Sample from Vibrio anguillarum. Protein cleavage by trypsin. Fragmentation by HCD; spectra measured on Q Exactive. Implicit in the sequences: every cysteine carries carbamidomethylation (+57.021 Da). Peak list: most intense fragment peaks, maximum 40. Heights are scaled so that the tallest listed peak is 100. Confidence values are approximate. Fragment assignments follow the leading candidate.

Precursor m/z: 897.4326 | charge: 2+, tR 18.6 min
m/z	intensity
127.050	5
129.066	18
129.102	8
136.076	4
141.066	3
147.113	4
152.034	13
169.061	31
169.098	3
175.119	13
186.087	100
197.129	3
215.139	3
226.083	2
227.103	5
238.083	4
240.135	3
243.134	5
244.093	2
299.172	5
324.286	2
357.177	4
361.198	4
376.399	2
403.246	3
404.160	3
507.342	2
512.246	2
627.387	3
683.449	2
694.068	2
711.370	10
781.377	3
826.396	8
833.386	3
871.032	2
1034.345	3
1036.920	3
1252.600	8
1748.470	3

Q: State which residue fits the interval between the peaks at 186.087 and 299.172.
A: The residue mass of leucine or isoleucine (L/I) is 113.084, which matches the gap of 113.085.

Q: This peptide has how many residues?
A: It contains 15 residues.

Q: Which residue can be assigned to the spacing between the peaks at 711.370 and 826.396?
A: The residue matching the gap of 115.026 is aspartate (D), residue mass 115.027.

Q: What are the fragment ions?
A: 169.061 b2-17, 175.119 y1, 186.087 b2, 215.139 internal IE-28, 226.083 internal EN-18, 227.103 internal PE, 243.134 internal IE, 244.093 internal EN, 299.172 b3, 357.177 internal IEN, 361.198 y2, 711.370 y5, 826.396 y6, 1252.600 y10

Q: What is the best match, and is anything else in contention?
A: GQIENPETVDVNHWR
Probability: 99%